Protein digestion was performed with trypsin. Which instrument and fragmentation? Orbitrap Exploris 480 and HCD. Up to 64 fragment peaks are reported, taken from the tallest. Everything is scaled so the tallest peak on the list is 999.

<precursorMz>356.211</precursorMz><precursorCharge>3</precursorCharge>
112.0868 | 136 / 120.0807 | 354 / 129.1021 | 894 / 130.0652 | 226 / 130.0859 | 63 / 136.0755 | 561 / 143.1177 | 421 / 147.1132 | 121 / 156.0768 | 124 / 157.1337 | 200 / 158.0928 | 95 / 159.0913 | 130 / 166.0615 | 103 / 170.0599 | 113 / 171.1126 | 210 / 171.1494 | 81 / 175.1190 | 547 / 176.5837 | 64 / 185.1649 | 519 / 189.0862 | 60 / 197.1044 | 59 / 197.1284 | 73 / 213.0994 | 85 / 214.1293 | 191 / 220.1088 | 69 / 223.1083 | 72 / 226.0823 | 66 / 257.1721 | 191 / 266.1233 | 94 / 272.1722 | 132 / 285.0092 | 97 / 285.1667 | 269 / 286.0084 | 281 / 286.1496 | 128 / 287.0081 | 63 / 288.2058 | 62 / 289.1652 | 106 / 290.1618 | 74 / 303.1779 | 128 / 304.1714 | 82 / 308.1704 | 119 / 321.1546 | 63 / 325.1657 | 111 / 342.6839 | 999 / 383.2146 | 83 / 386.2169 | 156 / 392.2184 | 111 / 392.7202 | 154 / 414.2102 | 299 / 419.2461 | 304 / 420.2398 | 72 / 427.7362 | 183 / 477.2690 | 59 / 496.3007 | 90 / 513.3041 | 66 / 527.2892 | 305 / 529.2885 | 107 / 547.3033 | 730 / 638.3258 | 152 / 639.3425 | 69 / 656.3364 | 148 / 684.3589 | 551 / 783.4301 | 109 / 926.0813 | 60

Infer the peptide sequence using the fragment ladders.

The uncharged mass of the precursor at m/z 356.211 (3+) is 1065.611 Da.

Take water plus a proton (19.018) as the start and read the y series from the C-terminus:
y1 175.1190: +156.1012 = R
y2 288.2058: +113.0868 = L/I
y3 419.2461: +131.0403 = M
y4 547.3033: +128.0572 = Q
y5 684.3589: +137.0556 = H
y6 783.4301: +99.0712 = V
Spacing between the final y ion and MH+: 283.19 = a stretch that the mass alone does not identify

These singly charged ions give only part of the sequence: {283.19}VHQMLR. Mass does not tell L from I, so L stands for either.

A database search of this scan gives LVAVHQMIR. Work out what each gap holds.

Gap 283.19 -> LVA (283.190)
Its calculated mass is 1065.612 Da, and the precursor gives 1065.611.

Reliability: 0.99
Fragment assignments:
mz,ion
175.1190,y1
288.2058,y2
419.2461,y3
547.3033,y4
684.3589,y5
342.6839,y5^2+
783.4301,y6
392.2184,y6^2+
427.7362,y7^2+
477.2690,y8^2+
158.0928,y1-NH3
529.2885,y4-H2O
185.1649,a2
308.1704,internal AVH
112.0868,imm(R-NH3)